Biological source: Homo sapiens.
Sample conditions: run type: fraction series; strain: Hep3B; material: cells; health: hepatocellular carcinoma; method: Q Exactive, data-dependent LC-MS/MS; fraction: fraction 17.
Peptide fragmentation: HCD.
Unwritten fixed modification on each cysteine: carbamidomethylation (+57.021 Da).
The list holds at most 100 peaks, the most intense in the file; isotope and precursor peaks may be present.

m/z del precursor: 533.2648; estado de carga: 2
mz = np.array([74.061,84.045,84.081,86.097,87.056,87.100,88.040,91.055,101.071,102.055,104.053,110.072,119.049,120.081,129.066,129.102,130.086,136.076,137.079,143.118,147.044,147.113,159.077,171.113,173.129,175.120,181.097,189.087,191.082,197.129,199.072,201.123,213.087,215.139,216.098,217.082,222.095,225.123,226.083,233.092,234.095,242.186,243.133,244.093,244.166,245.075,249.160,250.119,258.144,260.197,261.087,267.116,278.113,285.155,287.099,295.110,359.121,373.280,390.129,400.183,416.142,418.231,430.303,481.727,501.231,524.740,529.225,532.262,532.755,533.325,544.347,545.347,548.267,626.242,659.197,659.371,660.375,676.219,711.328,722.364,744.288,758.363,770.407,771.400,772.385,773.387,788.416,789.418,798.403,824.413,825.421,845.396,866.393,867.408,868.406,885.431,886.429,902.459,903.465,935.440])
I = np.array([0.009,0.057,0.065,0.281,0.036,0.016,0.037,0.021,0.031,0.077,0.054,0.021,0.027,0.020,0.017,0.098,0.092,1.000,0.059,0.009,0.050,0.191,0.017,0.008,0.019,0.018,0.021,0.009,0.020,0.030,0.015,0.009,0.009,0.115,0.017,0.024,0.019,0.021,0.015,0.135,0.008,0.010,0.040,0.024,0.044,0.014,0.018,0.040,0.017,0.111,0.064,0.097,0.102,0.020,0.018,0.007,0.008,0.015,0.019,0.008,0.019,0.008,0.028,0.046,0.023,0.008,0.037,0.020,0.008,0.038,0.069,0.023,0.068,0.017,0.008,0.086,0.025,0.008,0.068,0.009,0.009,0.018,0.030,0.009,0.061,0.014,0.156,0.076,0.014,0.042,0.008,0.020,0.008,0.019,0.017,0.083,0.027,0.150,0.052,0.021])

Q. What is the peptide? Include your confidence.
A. {"YNEDNGIIK": "99%"}

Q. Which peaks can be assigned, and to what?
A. 147.113 [y1], 260.197 [y2], 373.280 [y3], 430.303 [y4], 544.347 [y5], 659.371 [y6], 788.416 [y7], 902.459 [y8], 278.113 [b2], 129.102 [y1-H2O], 130.086 [y1-NH3], 242.186 [y2-H2O], 770.407 [y7-H2O], 885.431 [y8-NH3], 261.087 [b2-NH3], 390.129 [b3-NH3], 676.219 [b6-NH3], 250.119 [a2], 143.118 [int. GI-CO], 171.113 [int. GI], 216.098 [int. NE-CO], 217.082 [int. ED-CO], 226.083 [int. NE-H2O], 244.093 [int. NE], 245.075 [int. ED], 285.155 [int. NGI], 287.099 [int. DNG], 359.121 [int. NED], 400.183 [int. DNGI], 416.142 [int. EDNG], 84.045 [Imm-E-H2O], 84.081 [Imm-K-NH3], 86.097 [Imm-L/I], 87.056 [Imm-N], 88.040 [Imm-D], 102.055 [Imm-E], 136.076 [Imm-Y], 87.100 [Imm-L/I iso1], 137.079 [Imm-Y iso1], 545.347 [y5 iso1], 660.375 [y6 iso1], 789.418 [y7 iso1], 886.429 [y8-NH3 iso1], 903.465 [y8 iso1]